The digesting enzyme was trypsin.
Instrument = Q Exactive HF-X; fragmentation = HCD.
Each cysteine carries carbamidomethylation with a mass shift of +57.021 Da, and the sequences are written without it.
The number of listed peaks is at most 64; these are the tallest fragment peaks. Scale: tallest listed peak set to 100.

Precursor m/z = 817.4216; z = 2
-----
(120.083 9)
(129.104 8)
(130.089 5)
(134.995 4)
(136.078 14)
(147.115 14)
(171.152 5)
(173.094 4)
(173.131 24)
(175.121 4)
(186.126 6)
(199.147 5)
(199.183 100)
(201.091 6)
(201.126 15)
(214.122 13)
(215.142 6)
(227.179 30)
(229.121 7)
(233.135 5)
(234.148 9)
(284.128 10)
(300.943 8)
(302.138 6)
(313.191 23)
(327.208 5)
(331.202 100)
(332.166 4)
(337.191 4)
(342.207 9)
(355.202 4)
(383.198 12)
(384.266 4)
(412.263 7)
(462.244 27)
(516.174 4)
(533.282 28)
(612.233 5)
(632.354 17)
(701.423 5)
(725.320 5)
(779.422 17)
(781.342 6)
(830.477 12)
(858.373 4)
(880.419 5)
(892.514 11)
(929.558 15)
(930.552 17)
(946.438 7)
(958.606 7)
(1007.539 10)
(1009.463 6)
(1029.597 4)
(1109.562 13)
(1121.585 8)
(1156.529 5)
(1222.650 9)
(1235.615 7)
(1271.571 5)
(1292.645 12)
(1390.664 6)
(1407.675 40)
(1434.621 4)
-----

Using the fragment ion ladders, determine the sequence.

The precursor m/z of 817.4216 at charge 2+ translates to a neutral mass of 1632.829 Da.

y series from the C-terminal end, starting value H2O + H+ (19.018):
y1 147.115: +128.097 = K
y2 234.148: +87.033 = S
y3 331.202: +97.054 = P
y4 462.244: +131.042 = M
y5 533.282: +71.038 = A
y6 632.354: +99.072 = V
y7 779.422: +147.068 = F
y8 892.514: +113.092 = L/I
y9 1007.539: +115.025 = D
y10 1121.585: +114.046 = N
y12 1292.645: +171.060 = a gap consistent with G + N
y13 1407.675: +115.030 = D
Last y ion to whole peptide (MH+): 226.16 = perhaps L/I + L/I

The b ladder begins at 1.007 (a proton) and is read from the N-terminus:
b2 227.179: +226.172 = perhaps L/I + L/I
b3 342.207: +115.028 = D

Sequence with mass gaps: {226.172}D{171.060}NDLFVAMPSK. Read L as L or I.

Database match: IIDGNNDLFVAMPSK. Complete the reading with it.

226.172 = II (calculated 226.168)
171.060 = GN (calculated 171.064)
Peptide mass: 1632.818 Da (calculated).

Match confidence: high, 90%
Explained peaks:
* 147.115 = y1+
* 234.148 = y2+
* 331.202 = y3+
* 462.244 = y4+
* 533.282 = y5+
* 632.354 = y6+
* 779.422 = y7+
* 892.514 = y8+
* 1007.539 = y9+
* 1121.585 = y10+
* 1292.645 = y12+
* 1407.675 = y13+
* 227.179 = b2+
* 342.207 = b3+
* 129.104 = y1-H2O+
* 130.089 = y1-NH3+
* 313.191 = y3-H2O+
* 725.320 = b7-NH3+
* 199.183 = a2+
* 229.121 = internal ID
* 120.083 = imm F
Likely interfering peptide: SIYDFEVTEMSGEK/2 at m/z 817.88, with b2+ 201.126, y8+ 880.419, y9+ 1009.463, y10+ 1156.529, y11+ 1271.571, y12+ 1434.621